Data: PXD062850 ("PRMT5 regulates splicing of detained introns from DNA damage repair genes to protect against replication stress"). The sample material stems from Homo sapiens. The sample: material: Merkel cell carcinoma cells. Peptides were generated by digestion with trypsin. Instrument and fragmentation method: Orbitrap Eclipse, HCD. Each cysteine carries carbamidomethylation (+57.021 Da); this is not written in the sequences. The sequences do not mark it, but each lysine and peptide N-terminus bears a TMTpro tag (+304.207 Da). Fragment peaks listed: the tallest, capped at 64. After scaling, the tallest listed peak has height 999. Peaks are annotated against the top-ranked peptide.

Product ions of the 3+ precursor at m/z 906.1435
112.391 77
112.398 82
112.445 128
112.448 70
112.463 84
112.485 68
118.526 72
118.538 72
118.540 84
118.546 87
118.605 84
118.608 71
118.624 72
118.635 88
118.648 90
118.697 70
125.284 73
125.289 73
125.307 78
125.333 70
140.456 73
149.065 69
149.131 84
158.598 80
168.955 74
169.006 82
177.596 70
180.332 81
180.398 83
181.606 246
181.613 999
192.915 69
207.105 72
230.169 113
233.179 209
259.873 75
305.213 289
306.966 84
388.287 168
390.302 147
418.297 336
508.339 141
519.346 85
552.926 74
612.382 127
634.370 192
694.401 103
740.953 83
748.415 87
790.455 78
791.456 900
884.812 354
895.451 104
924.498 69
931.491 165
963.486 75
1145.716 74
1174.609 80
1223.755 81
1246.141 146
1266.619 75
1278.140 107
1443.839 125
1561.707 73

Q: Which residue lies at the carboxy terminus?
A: K, that is, lysine.

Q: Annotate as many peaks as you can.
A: {"y2": 508.339, "y4": 694.401, "y5": 791.456, "y6": 1223.755, "y6++": 612.382, "y8": 1443.839, "b1": 418.297, "b2": 519.346, "b3": 634.370, "b4": 748.415, "b5": 895.451, "b11++": 963.486, "a1": 390.302, "precursor-CH4SO+++": 884.812, "cleaved tag": 305.213}

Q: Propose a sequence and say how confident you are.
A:
- ITDNM[Oxidation]FCAGYKPGEGK 99%